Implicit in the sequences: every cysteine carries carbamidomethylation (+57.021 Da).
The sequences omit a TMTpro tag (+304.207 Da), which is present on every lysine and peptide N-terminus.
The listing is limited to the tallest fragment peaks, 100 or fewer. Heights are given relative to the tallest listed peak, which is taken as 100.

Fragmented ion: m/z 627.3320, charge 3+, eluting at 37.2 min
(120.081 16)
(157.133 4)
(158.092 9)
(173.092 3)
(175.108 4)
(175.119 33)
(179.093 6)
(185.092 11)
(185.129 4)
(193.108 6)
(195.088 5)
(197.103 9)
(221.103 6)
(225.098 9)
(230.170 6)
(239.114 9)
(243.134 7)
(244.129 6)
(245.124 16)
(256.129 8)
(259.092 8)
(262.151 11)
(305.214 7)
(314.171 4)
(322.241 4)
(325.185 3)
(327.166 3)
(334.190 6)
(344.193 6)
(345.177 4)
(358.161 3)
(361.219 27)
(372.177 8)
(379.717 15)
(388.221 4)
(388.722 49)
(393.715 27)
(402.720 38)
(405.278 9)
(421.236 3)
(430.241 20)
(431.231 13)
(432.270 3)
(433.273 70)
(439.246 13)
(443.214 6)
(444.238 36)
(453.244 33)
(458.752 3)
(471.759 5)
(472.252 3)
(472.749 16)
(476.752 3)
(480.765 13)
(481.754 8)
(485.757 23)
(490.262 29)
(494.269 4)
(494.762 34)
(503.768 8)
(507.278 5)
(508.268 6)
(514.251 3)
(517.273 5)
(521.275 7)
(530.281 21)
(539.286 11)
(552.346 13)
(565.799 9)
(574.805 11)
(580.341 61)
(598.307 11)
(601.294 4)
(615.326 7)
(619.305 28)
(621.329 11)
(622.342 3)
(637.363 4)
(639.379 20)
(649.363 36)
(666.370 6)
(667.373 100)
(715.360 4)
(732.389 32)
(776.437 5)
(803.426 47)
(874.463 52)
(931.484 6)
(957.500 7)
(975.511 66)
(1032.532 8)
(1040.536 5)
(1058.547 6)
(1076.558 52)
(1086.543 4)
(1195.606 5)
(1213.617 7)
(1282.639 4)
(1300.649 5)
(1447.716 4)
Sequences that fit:
* QFSHTTAALEEVSR (0.99)
Mods: only the fixed ones
Elemental formula: C75[13C]7H131N21[15N]2O27
Theoretical neutral mass: 1878.9760 Da
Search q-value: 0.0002
From protein: Reticulon-3 (Rtn3, Q6RJR6)
Taxon: Rattus norvegicus
Order not shown by the fragments: none
Marked peaks: y1 +R = 175.119; y2 +S = 262.151; y3 +V = 361.219; y4 +E = 490.262; y5 +E = 619.305; y6 +L = 732.389; y7 +A = 803.426; y8 +A = 874.463; y9 +T = 975.511; y10 +T = 1076.558; y11 +H = 1213.617; y12 +S = 1300.649; y13 +F = 1447.716; b1 +Q = 433.273; b2 +F = 580.341; b3 +S = 667.373; b4++ +H = 402.720; b5++ +T = 453.244; b6++ +T = 503.768; b7++ +A = 539.286; b8++ +A = 574.805; y1-NH3 = 158.092; y2-NH3 = 245.124; y3-NH3 = 344.193; y4-H2O = 472.252; y5-H2O = 601.294; y6-NH3 = 715.360; y9-H2O = 957.500; y10-H2O = 1058.547; y11-H2O = 1195.606; y11-H2O++ = 598.307; y12-H2O = 1282.639; b3-H2O = 649.363; b4-H2O++ = 393.715; b5-H2O++ = 444.238; b6-H2O++ = 494.762; b7-H2O++ = 530.281; b8-H2O++ = 565.799; b9-H2O++ = 622.342; a1 = 405.278; a2 = 552.346; a3 = 639.379; precursor-H2O+++ = 621.329; int(AL-CO) = 157.133; int(TA) = 173.092; int(AL) = 185.129; int(SH-CO) = 197.103; int(HT-H2O) = 221.103; int(SH) = 225.098; int(HT) = 239.114; int(LE) = 243.134; int(TAA) = 244.129; int(EE) = 259.092; int(ALE) = 314.171; int(TTAA) = 345.177; int(EEV) = 358.161; int(LEE) = 372.177; int(ALEE) = 443.214; immonium F = 120.081; whole tag = 305.214

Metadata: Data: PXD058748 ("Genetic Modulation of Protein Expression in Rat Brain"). The sample was obtained from Rattus norvegicus. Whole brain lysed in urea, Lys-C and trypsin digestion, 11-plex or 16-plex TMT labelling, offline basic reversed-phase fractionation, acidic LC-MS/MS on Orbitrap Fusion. The sample: material: whole brain. Proteins were proteolysed with trypsin. Instrument used: Orbitrap Fusion. Fragmentation used: HCD.